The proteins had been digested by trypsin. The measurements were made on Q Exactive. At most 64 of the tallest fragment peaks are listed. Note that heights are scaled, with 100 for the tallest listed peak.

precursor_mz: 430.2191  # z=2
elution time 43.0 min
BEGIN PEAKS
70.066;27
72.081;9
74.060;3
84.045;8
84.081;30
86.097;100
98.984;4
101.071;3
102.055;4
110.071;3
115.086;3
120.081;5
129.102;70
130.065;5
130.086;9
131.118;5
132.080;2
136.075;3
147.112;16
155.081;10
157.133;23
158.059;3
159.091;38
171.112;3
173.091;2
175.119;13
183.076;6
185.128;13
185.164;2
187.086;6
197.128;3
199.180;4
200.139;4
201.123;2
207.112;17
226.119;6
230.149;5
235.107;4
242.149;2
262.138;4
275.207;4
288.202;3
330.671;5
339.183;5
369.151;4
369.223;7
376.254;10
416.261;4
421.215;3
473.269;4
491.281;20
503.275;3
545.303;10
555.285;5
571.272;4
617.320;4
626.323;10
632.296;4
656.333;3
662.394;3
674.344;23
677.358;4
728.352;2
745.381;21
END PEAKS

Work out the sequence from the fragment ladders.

The precursor at m/z 430.2191 with charge 2+ has a neutral mass of 858.424 Da.

y ladder, read from the C-terminal end, beginning with water plus a proton (19.018):
y1 147.112: +128.094 = K
y2 275.207: +128.095 = K
y3 376.254: +101.047 = T
y4 491.281: +115.027 = D
y5 677.358: +186.077 = W
The last y ion falls 182.07 short of MH+, which corresponds to residues left unassigned

b series from the N-terminal end, starting value H+ (1.007):
b(n) 183.076: +182.069 = residues left unassigned
b(n) 369.151: +186.075 = W

Combined: <gap 182.069>WDTKK. These steps give only the mass of each gap.

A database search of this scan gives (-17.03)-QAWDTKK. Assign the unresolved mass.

Gap 182.069 -> (-17.03)-QA (182.069)
Its calculated mass is 858.424 Da, and the precursor gives 858.424.

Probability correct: 99%
Peak annotations: 74.060 is imm. T, 84.045 is a1, 84.081 is imm. K-NH3, 101.071 is imm. Q, 129.102 is y1-H2O, 130.086 is y1-NH3, 147.112 is y1, 155.081 is a2, 159.091 is imm. W, 183.076 is b2, 275.207 is y2, 330.671 is y5-NH3++, 339.183 is y5++, 369.151 is b3, 376.254 is y3, 421.215 is precursor-H2O++, 473.269 is y4-H2O, 491.281 is y4, 677.358 is y5